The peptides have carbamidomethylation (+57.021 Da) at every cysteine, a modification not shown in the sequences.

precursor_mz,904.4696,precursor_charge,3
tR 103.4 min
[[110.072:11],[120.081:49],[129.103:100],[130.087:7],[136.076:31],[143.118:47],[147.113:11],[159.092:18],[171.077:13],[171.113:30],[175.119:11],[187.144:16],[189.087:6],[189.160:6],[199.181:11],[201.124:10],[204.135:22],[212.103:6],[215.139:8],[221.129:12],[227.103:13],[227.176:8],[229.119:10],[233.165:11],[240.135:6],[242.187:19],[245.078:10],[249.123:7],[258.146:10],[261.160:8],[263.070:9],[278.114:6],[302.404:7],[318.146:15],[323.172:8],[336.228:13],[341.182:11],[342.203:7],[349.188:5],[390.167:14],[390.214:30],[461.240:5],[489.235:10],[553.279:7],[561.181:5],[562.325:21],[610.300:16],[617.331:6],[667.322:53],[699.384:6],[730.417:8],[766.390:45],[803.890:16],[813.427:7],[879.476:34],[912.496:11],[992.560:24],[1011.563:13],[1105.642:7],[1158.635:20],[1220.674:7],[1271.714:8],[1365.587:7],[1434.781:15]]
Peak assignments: y1-H2O 129.103, y1-NH3 130.087, imm Y 136.076, y1 147.113, imm W 159.092, y2 204.135, int SGL-H2O 240.135, b2 242.187, int SGL 258.146, int GGY 278.114, int LDI 342.203, int PEY 390.167, y3 390.214, int PEYV 489.235, y4 553.279, y5 610.300, y6 667.322, b6 730.417, y7 766.390, b14²⁺ 803.890, y8 879.476, y9 992.560, y10 1105.642, y11 1220.674
Proposed peptide: IKPEYVSGLM(ox)DELDILIVGGYWGK
Reliability: 0.99
Mods: oxidation on M10
Monoisotopic mass: 2710.3928 Da
Mass error: -2.1 ppm
Intensity explained: 51%
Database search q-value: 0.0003
Stretches of unproven order: I1-K2, P3-V6, S7-L13

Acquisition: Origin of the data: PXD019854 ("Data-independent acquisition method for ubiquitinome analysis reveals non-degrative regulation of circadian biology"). Derived from Homo sapiens. Sample details: strain: U2OS; material: cells; treatment: MG132 (proteasome inhibitor); dose: 10 µM; time: 4 h; medium: DMEM with 10% fetal bovine serum; extract: diGly (K-ε-GG) antibody enrichment; fraction: pool P2. Proteins were subjected to digestion with trypsin. Instrument and fragmentation method: Q Exactive, HCD.